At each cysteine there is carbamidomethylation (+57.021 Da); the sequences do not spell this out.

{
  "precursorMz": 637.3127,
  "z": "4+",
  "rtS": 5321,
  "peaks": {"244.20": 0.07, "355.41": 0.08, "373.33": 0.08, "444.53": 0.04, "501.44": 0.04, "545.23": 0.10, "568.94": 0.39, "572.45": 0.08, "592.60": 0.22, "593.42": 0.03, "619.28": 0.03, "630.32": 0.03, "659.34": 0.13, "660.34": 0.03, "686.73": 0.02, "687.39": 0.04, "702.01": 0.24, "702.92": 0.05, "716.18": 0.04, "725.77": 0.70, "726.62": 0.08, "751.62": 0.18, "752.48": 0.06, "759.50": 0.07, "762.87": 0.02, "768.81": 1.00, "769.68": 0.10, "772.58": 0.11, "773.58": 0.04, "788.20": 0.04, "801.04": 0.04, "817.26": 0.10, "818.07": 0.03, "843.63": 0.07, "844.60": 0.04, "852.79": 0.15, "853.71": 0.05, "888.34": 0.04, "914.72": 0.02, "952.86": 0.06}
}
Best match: RPRPHDEELEIEMAAEAQAEPK
Confidence: confident, 99%
PTMs: none
Chemical formula: C107H172N32O38S
Monoisotopic mass: 2545.2231 Da
Intensity explained: 78%
Bond coverage: 9 of 21
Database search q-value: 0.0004
Protein's organism: Mus musculus
Observed mass: 2545.222 Da
What each peak is: 768.81: b20^3, 725.77: b19^3, 568.94: b14^3, 702.01: b18^3, 592.60: b15^3, 751.62: b12^2, 852.79: b14^2, 659.34: b17^3, 772.58: y7, 817.26: b13^2, 545.23: b13^3, 572.45: y5, 373.33: y3, 244.20: y2, 759.50: b6, 444.53: y4, 773.58: y7 M+1, 914.72: y9

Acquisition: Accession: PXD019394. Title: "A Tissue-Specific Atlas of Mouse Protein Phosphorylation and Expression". The sample originates from Mus musculus. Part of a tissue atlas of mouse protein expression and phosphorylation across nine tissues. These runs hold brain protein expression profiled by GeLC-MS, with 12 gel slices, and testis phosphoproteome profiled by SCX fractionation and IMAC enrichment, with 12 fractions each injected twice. The sample: run type: fraction series; material: brain; extract: whole proteome, in-gel tryptic digest; fraction: 2. Proteolytic enzyme: trypsin. The peptide ions were fragmented by CID; the mass spectrometer was LTQ Orbitrap. Low-resolution MS/MS; allow 0.5 m/z on fragment masses.